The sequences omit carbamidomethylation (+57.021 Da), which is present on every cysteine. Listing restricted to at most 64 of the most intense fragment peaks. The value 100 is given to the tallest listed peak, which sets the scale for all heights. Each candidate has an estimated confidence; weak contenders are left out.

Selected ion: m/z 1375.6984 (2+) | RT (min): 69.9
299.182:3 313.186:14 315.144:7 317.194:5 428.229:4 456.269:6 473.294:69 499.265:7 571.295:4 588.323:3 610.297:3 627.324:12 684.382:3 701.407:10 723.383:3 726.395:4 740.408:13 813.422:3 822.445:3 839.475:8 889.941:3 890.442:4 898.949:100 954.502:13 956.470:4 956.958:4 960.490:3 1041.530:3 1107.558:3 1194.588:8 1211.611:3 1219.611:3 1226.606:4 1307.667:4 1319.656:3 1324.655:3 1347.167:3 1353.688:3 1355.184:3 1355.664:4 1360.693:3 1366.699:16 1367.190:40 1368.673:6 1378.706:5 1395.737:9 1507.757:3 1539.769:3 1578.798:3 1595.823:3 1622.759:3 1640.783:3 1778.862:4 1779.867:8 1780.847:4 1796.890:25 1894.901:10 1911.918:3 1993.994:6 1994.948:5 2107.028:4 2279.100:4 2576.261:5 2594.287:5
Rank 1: IAQWQLVDSNAEALSFFELDAARR
Conf.: confident, 99%
Modified residues: none
Formula: C123H188N34O38
Calculated mass: 2749.3824 Da
Mass error: -0.0 ppm
Share of listed intensity explained: 88%
Bond coverage: 15 of 23
Organism: Caulobacter vibrioides
Residues whose order the peaks leave open: I1-Q3, A13-L14, S15-E18, A21-R23
Peak annotations:
299.182: int AAR
313.186: b3
315.144: int QW
428.229: int WQL
456.269: y4-NH3
473.294: y4
499.265: b4
571.295: y5-NH3
588.323: y5
610.297: b5-NH3
627.324: b5
684.382: y6-NH3
701.407: y6
723.383: b6-NH3
740.408: b6
813.422: y7-NH3
822.445: b7-NH3
839.475: b7
889.941: y16-H2O^2
890.442: y16-NH3^2
898.949: y16^2
954.502: b8
956.470: y17^2
960.490: y8-NH3
1041.530: b9
1107.558: y9-NH3
1194.588: y10-NH3
1211.611: y10
1219.611: y21^2
1226.606: b11
1307.667: y11-NH3
1355.664: b12
1366.699: parent-H2O^2
1367.190: parent-NH3^2
1378.706: y12-NH3
1395.737: y12
1507.757: y13-NH3
1539.769: b14
1578.798: y14-NH3
1595.823: y14
1778.862: y16-H2O
1779.867: y16-NH3
1796.890: y16
1894.901: y17-NH3
1911.918: y17
2107.028: y19-NH3
2576.261: b23

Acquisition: This one is from Caulobacter vibrioides. Experimental condition: strain: NA1000 derivative; material: cells; extract: anti-FLAG co-immunoprecipitation after formaldehyde crosslinking. Proteins were digested with trypsin. Setup: Q Exactive Plus, HCD.